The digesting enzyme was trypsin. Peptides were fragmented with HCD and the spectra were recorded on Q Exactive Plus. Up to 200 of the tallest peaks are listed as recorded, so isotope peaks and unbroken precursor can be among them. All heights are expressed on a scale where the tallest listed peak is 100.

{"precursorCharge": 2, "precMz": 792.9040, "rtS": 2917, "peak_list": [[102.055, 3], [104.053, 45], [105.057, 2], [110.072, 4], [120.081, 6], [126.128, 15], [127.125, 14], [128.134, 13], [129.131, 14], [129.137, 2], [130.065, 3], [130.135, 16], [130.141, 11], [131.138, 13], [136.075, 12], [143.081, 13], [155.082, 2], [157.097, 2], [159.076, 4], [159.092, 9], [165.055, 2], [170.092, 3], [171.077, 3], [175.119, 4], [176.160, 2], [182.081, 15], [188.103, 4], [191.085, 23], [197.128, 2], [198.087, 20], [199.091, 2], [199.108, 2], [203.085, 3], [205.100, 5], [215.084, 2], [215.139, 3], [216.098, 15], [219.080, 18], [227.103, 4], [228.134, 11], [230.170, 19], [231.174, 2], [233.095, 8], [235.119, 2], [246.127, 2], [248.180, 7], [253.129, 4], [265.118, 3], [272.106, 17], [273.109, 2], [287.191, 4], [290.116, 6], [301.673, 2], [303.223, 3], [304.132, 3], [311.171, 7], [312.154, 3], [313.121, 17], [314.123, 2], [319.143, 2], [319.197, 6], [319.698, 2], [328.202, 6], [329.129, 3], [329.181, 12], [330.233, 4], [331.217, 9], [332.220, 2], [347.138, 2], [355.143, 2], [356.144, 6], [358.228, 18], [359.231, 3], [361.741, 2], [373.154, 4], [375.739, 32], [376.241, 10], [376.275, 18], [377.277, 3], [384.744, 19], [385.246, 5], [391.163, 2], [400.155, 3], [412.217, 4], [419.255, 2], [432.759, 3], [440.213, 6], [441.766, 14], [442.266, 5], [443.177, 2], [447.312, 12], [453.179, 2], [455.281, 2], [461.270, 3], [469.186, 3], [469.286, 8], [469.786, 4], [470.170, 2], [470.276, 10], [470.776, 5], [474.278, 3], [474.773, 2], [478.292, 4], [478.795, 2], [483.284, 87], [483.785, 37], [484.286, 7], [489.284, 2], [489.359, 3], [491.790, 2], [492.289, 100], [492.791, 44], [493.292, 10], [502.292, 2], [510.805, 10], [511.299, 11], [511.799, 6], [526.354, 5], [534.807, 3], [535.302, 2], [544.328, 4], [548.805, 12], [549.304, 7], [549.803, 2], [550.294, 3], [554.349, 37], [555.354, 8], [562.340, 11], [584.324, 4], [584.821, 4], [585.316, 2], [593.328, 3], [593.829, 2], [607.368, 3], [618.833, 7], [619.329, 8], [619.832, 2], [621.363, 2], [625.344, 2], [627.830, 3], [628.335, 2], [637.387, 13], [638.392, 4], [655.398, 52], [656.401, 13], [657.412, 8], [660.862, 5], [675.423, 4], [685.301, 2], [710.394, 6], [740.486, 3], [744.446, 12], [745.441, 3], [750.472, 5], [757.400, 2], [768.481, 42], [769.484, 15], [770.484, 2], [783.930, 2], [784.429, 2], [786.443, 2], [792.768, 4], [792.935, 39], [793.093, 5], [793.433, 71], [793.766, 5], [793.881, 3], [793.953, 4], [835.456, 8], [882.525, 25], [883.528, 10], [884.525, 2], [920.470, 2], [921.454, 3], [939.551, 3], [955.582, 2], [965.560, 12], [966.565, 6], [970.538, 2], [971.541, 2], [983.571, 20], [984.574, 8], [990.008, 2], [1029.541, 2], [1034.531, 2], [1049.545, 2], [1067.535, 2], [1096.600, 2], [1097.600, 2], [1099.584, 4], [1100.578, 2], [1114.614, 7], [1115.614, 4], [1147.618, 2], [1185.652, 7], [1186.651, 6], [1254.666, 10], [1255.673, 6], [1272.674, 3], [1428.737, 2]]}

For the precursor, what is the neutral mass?
Taking the proton mass 1.00728 off the m/z and then multiplying by 2 gives 1583.793 Da.

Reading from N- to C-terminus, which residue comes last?
Y, that is, tyrosine.

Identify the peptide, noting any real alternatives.
#1 [+229.1629]-GAPVTLNTMASMY: 99%

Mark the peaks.
m/z 182.081: y1
m/z 313.121: y2
m/z 400.155: y3
m/z 287.191: b1
m/z 358.228: b2
m/z 455.281: b3
m/z 554.349: b4
m/z 655.398: b5
m/z 768.481: b6
m/z 882.525: b7
m/z 983.571: b8
m/z 1114.614: b9
m/z 1185.652: b10
m/z 1272.674: b11
m/z 453.179: y4-H2O
m/z 637.387: b5-H2O
m/z 750.472: b6-H2O
m/z 965.560: b8-H2O
m/z 1096.600: b9-H2O
m/z 1254.666: b11-H2O
m/z 330.233: a2
m/z 526.354: a4
m/z 740.486: a6
m/z 955.582: a8
m/z 272.106: internal MAS-H2O
m/z 290.116: internal MAS
m/z 304.132: internal TMA
m/z 311.171: internal TLN-H2O
m/z 329.129: internal NTM-H2O
m/z 329.181: internal TLN
m/z 347.138: internal NTM
m/z 391.163: internal TMAS
m/z 104.053: M immonium
m/z 136.075: Y immonium
m/z 230.170: whole tag
m/z 126.128: reporter
m/z 127.125: reporter
m/z 128.134: reporter
m/z 129.131: reporter
m/z 129.137: reporter
m/z 130.135: reporter
m/z 130.141: reporter
m/z 131.138: reporter
m/z 105.057: M immonium isotope
m/z 231.174: whole tag isotope
m/z 273.109: internal MAS-H2O isotope
m/z 314.123: y2 isotope
m/z 359.231: b2 isotope
m/z 555.354: b4 isotope
m/z 638.392: b5-H2O isotope
m/z 656.401: b5 isotope
m/z 769.484: b6 isotope
m/z 770.484: b6 2nd isotope
m/z 883.528: b7 isotope
m/z 884.525: b7 2nd isotope
m/z 966.565: b8-H2O isotope
m/z 984.574: b8 isotope
m/z 1097.600: b9-H2O isotope
m/z 1115.614: b9 isotope
m/z 1186.651: b10 isotope
m/z 1255.673: b11-H2O isotope

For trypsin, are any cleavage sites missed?
None present.

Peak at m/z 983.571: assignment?
m/z 983.571 = b8; the first 8 residues (GAPVTLNT), charge 1+.

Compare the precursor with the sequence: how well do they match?
That is an error of +2.8 ppm, since the calculated m/z is 792.9018.

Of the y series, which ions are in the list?
y1, y2 and y3.